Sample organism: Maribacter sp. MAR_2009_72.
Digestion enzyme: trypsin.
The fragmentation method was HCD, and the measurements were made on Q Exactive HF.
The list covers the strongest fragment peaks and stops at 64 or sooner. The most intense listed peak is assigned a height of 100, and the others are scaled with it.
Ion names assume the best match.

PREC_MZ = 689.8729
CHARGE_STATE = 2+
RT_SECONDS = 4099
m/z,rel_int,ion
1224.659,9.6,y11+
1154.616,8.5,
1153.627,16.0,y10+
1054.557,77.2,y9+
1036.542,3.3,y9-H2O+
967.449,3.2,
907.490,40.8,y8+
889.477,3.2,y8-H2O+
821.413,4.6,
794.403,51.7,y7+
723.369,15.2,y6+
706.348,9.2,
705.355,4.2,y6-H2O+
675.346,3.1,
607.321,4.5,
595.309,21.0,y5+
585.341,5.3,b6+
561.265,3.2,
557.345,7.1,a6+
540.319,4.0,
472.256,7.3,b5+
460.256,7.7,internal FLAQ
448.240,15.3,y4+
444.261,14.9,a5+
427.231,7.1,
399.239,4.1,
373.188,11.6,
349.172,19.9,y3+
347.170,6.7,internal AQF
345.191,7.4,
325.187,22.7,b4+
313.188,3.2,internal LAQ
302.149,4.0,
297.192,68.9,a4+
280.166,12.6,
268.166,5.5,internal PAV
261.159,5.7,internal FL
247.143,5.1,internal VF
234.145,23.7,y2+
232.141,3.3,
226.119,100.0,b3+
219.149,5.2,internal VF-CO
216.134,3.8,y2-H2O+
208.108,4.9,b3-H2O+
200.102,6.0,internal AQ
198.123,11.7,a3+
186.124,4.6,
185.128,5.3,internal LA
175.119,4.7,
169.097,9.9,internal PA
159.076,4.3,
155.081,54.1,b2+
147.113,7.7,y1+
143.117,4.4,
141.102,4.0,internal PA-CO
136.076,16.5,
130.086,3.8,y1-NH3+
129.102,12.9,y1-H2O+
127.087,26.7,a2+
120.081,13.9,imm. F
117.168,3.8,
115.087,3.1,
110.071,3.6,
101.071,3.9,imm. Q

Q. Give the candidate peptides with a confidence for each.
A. GPAVFLAQFVDSK
Confidence: high, 99%